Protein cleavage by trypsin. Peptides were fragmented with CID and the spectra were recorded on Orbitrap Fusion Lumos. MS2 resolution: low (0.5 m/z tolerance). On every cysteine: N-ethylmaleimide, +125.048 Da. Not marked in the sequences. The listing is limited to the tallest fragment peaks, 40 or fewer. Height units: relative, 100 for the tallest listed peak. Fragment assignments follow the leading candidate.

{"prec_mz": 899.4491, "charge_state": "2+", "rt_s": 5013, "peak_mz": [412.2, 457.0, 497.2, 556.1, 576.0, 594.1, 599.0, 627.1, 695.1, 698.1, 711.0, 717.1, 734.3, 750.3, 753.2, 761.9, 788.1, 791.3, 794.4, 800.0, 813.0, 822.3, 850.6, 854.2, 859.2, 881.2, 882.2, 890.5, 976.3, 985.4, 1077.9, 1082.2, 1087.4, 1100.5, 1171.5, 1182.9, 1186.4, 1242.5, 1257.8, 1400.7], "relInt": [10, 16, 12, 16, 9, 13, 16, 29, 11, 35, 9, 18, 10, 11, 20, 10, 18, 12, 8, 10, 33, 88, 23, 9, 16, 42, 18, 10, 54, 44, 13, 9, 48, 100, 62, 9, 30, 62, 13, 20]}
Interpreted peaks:
497.2,y4
822.3,y7
985.4,y8
1100.5,y9
1171.5,y10
1242.5,y11
457.0,b4
556.1,b5
627.1,b6
698.1,b7
976.3,b9
791.3,y14-H2O^2
890.5,precursor-H2O^2
Suggested sequence: VVEEVAADYPEVVLEH
Est. probability: 99%
Lower-ranked matches: nothing close
Mods: none
Calculated mass: 1796.8832 Da
Precursor error: +0.2 ppm
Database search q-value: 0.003
Measured neutral mass: 1796.884 Da
Peptide ends: one end was not made by the enzyme